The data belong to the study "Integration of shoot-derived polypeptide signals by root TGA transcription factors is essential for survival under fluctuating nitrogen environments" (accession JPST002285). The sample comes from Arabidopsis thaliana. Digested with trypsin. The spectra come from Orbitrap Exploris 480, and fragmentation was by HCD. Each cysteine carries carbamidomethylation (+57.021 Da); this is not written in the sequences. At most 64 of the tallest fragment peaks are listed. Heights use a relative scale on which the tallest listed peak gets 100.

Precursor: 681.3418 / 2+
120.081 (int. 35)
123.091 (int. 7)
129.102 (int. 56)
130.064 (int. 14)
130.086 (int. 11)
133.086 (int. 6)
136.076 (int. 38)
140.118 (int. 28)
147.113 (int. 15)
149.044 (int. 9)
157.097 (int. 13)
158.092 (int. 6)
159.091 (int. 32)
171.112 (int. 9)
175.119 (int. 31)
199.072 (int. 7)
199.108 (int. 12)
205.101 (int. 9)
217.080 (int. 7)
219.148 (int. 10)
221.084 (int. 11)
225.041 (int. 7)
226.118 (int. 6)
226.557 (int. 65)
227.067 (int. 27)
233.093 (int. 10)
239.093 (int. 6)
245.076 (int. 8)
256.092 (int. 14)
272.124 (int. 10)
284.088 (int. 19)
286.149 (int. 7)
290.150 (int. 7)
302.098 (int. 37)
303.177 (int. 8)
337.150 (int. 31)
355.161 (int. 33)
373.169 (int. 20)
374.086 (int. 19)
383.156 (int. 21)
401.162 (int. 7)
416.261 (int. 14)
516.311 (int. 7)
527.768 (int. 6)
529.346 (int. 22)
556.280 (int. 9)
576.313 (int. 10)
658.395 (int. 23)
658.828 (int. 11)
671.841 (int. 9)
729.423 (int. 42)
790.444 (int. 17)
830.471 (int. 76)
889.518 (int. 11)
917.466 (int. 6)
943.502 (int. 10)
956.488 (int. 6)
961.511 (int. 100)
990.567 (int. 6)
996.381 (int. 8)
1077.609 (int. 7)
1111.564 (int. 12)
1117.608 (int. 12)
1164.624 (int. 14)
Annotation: 175.119 (y1), 303.177 (y2), 416.261 (y3), 529.346 (y4), 729.423 (y6), 830.471 (y7), 961.511 (y8), 1117.608 (y10), 245.076 (b2), 302.098 (b3), 401.162 (b4), 158.092 (y1-17), 286.149 (y2-17), 943.502 (y8-18), 227.067 (b2-18), 284.088 (b3-18), 383.156 (b4-18), 217.080 (a2), 373.169 (a4), 129.102 (int GV-28), 157.097 (int GV), 205.101 (int MT-28), 233.093 (int MT), 272.124 (int DGV)
Candidate: EDGVMTAELLQR (99%)
Modified residues: none | Elemental formula: C56H96N16O21S | Mass error: +2.5 ppm | Intensity explained: 49% | Backbone bonds with an ion: 9 of 11 | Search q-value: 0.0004